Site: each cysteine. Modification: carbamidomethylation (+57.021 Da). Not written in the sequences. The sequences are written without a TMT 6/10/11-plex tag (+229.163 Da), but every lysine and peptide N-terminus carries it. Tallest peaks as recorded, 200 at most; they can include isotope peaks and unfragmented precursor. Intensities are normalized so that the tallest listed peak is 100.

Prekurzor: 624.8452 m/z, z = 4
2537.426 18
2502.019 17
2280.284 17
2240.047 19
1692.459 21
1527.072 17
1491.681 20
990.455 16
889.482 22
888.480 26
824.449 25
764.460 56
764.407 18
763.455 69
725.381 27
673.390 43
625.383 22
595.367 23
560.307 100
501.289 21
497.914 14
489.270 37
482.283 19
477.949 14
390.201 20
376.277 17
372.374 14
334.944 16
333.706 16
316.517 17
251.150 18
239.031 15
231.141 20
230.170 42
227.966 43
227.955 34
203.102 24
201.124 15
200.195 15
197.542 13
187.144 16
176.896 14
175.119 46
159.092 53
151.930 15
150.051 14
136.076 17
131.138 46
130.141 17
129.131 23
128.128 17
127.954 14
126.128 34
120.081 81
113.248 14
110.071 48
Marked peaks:
ion	m/z
y1 +R	175.119
y4 +GIH	482.283
y5 +I	595.367
y6(2+) +A	333.706
y7 +P	763.455
b1 +C	390.201
b2 +V	489.270
b3 +A	560.307
b4 +L	673.390
b6 +SQ	888.480
internal-LS	201.124
internal-IH	251.150
imm. H	110.071
imm. F	120.081
whole tag	230.170
reporter ion	126.128
reporter ion	128.128
reporter ion	129.131
reporter ion	130.141
reporter ion	131.138
y7 isotope	764.460
b6 isotope	889.482
Candidate peptides:
1. CVALSQLLTEQNFPAIGIHR, 99%
Matched intensity: 55%
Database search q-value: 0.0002
Taxon: Drosophila melanogaster
Order not fixed by the main ion series: S5-Q6, L7-F13, G17-H19

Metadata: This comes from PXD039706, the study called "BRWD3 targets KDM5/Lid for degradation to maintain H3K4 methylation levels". Biological source: Drosophila melanogaster. Experimental condition: material: embryos; time: 18-24 h after egg laying; extract: anti-HA immunoprecipitation; mixed conditions: BRWD3-HA IP and Oregon-R control IP, 3 replicates each. The enzyme used for digestion was trypsin. Fragment spectra were generated by HCD and measured on Orbitrap Fusion.